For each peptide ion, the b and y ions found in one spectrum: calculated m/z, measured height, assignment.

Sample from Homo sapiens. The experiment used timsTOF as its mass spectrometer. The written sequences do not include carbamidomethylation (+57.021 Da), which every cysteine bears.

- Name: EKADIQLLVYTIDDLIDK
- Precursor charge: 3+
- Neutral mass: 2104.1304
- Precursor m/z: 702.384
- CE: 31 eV
|Peak|m/z|height|label|
|---:|---:|---:|---:|
|1|1420.793|31|y12|
|2|1307.709|39|y11|
|3|1194.625|38|y10|
|4|1173.651|28|b10|
|5|1095.557|60|y9|
|6|1010.588|33|b9|
|7|932.494|52|y8|
|8|911.520|58|b8|
|9|831.472|71|y14²⁺|
|10|831.446|40|y7|
|11|798.436|71|b7|
|12|718.362|100|y6|
|13|685.352|71|b6|
|14|603.335|85|y5|
|15|597.816|69|y10²⁺|
|16|587.329|93|b10²⁺|
|17|557.293|73|b5|
|18|505.798|59|b9²⁺|
|19|488.308|81|y4|
|20|466.750|92|y8²⁺|
|21|456.263|76|b8²⁺|
|22|444.209|87|b4|
|23|416.227|81|y7²⁺|
|24|399.721|76|b7²⁺|
//

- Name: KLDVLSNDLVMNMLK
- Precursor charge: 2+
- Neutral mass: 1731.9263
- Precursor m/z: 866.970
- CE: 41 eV
|Peak|m/z|height|label|
|---:|---:|---:|---:|
|1|1586.828|21|b14|
|2|1491.755|52|y13|
|3|1473.744|36|b13|
|4|1376.728|39|y12|
|5|1277.659|28|y11|
|6|1228.661|100|b11|
|7|1164.575|42|y10|
|8|1097.620|45|b10|
|9|1077.543|17|y9|
|10|998.552|39|b9|
|11|963.500|26|y8|
|12|885.468|40|b8|
|13|848.473|21|y7|
|14|770.441|26|b7|
|15|735.389|45|y6|
|16|656.398|48|b6|
|17|636.321|27|y5|
|18|569.366|22|b5|
|19|505.280|74|y4|
|20|456.282|63|b4|
|21|391.237|30|y3|
|22|357.213|74|b3|
|23|260.197|31|y2|
//

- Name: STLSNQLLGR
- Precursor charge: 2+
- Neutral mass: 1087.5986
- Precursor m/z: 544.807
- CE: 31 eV
|Peak|m/z|height|label|
|---:|---:|---:|---:|
|1|1001.574|5|y9|
|2|900.526|28|y8|
|3|857.473|4|b8|
|4|787.442|100|y7|
|5|744.389|8|b7|
|6|700.410|67|y6|
|7|631.305|18|b6|
|8|586.367|33|y5|
|9|503.246|17|b5|
|10|458.309|33|y4|
|11|389.203|17|b4|
|12|345.224|22|y3|
|13|302.171|10|b3|
|14|232.140|12|y2|
//

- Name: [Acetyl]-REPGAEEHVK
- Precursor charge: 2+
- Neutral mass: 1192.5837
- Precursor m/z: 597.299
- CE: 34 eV
|Peak|m/z|height|label|
|---:|---:|---:|---:|
|1|1047.485|10|b9|
|2|769.384|100|y7|
|3|682.315|66|b6|
|4|641.325|43|y5|
|5|553.273|15|b5|
|6|512.283|30|y4|
|7|425.214|7|b3|
|8|328.162|26|b2|
//

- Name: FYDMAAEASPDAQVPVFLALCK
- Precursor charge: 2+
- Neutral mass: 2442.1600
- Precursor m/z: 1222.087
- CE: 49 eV
|Peak|m/z|height|label|
|---:|---:|---:|---:|
|1|1615.851|52|y15|
|2|1544.814|34|y14|
|3|1496.636|20|b14|
|4|1457.782|49|y13|
|5|1397.568|19|b13|
|6|1269.509|25|b12|
|7|1245.702|58|y11|
|8|1174.665|39|y10|
|9|1083.445|45|b10|
|10|1046.607|51|y9|
|11|986.392|87|b9|
|12|947.538|16|y8|
|13|899.360|93|b8|
|14|850.486|46|y7|
|15|828.323|23|b7|
|16|751.417|43|y6|
|17|699.281|33|b6|
|18|628.244|32|b5|
|19|604.349|44|y5|
|20|557.206|25|b4|
|21|491.265|90|y4|
|22|426.166|100|b3|
|23|420.228|74|y3|
|24|307.143|82|y2|
//

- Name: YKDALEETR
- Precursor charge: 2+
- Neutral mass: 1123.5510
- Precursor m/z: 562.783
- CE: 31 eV
|Peak|m/z|height|label|
|---:|---:|---:|---:|
|1|961.495|29|y8|
|2|833.400|85|y7|
|3|718.373|89|y6|
|4|647.336|76|y5|
|5|591.314|43|b5|
|6|534.252|100|y4|
|7|405.209|33|y3|
//

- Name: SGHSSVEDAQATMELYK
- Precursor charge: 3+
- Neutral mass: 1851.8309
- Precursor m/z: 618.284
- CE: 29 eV
|Peak|m/z|height|label|
|---:|---:|---:|---:|
|1|998.417|77|b10|
|2|983.487|52|y8|
|3|870.359|40|b9|
|4|855.428|43|y7|
|5|799.322|45|b8|
|6|786.367|25|y14²⁺|
|7|784.391|43|y6|
|8|684.295|70|b7|
|9|683.343|54|y5|
|10|555.252|54|b6|
|11|552.303|37|y4|
|12|499.712|72|b10²⁺|
|13|492.247|20|y8²⁺|
|14|435.683|73|b9²⁺|
|15|423.260|41|y3|
|16|392.699|78|y6²⁺|
|17|310.176|100|y2|
//

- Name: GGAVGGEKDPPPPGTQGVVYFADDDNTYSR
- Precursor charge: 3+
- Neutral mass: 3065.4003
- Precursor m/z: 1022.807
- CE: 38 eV
|Peak|m/z|height|label|
|---:|---:|---:|---:|
|1|1366.555|21|y11|
|2|1317.643|45|b15|
|3|1271.080|53|b26²⁺|
|4|1203.491|29|y10|
|5|1148.529|32|y21²⁺|
|6|1100.003|43|y20²⁺|
|7|1062.521|46|b12|
|8|1056.423|19|y9|
|9|1041.518|89|b22²⁺|
|10|1006.000|64|b21²⁺|
|11|985.386|32|y8|
|12|965.469|64|b11|
|13|932.465|21|b20²⁺|
|14|870.359|17|y7|
|15|868.416|22|b10|
|16|850.934|86|b19²⁺|
|17|801.400|100|b18²⁺|
|18|782.849|66|y13²⁺|
|19|771.363|39|b9|
|20|755.332|67|y6|
|21|751.865|53|b17²⁺|
|22|733.315|34|y12²⁺|
|23|723.355|49|b16²⁺|
|24|656.336|72|b8|
|25|608.801|26|b14²⁺|
|26|531.764|59|b12²⁺|
|27|528.241|47|b7|
|28|483.238|72|b11²⁺|
|29|342.177|23|b5|
//

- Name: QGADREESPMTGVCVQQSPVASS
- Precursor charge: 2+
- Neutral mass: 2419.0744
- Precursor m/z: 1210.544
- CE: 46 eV
|Peak|m/z|height|label|
|---:|---:|---:|---:|
|1|1062.488|47|y10|
|2|902.458|18|y9|
|3|803.389|79|y8|
|4|675.331|53|y7|
|5|657.295|36|b6|
|6|547.272|89|y6|
|7|460.240|100|y5|
//

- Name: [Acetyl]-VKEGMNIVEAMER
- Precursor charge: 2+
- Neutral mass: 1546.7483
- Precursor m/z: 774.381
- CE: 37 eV
|Peak|m/z|height|label|
|---:|---:|---:|---:|
|1|1406.677|24|y12|
|2|1278.582|65|y11|
|3|1149.539|26|y10|
|4|1092.518|20|y9|
|5|961.477|38|y8|
|6|847.434|19|y7|
|7|814.413|15|b7|
|8|734.350|100|y6|
|9|701.329|27|b6|
|10|635.282|63|y5|
|11|587.286|40|b5|
|12|506.239|42|y4|
|13|435.202|23|y3|
|14|399.224|63|b3|
|15|270.181|56|b2|
//

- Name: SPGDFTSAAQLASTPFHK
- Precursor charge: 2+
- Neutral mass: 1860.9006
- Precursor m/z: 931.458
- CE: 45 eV
|Peak|m/z|height|label|
|---:|---:|---:|---:|
|1|1358.706|45|y13|
|2|1257.659|36|y12|
|3|1170.627|35|y11|
|4|1146.543|45|b12|
|5|1099.589|30|y10|
|6|1075.505|88|b11|
|7|1028.552|34|y9|
|8|962.421|24|b10|
|9|900.494|56|y8|
|10|834.363|87|b9|
|11|787.410|69|y7|
|12|763.326|37|b8|
|13|716.373|45|y6|
|14|692.289|41|b7|
|15|629.341|48|y5|
|16|605.257|40|b6|
|17|528.293|100|y4|
|18|504.209|28|b5|
|19|357.140|48|b4|
//

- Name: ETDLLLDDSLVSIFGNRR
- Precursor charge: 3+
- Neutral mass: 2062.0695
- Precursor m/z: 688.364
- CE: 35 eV
|Peak|m/z|height|label|
|---:|---:|---:|---:|
|1|967.521|15|y17²⁺|
|2|948.537|28|y8|
|3|916.997|31|y16²⁺|
|4|859.483|31|y15²⁺|
|5|849.469|17|y7|
|6|802.941|38|y14²⁺|
|7|762.437|21|y6|
|8|746.399|100|y13²⁺|
|9|689.857|57|y12²⁺|
|10|685.377|21|b6|
|11|649.353|14|y5|
|12|632.344|15|y11²⁺|
|13|574.830|27|y10²⁺|
|14|572.293|27|b5|
|15|531.314|39|y9²⁺|
|16|502.284|11|y4|
|17|474.772|21|y8²⁺|
|18|459.209|49|b4|
|19|381.722|37|y6²⁺|
|20|346.124|18|b3|
|21|231.098|19|b2|
//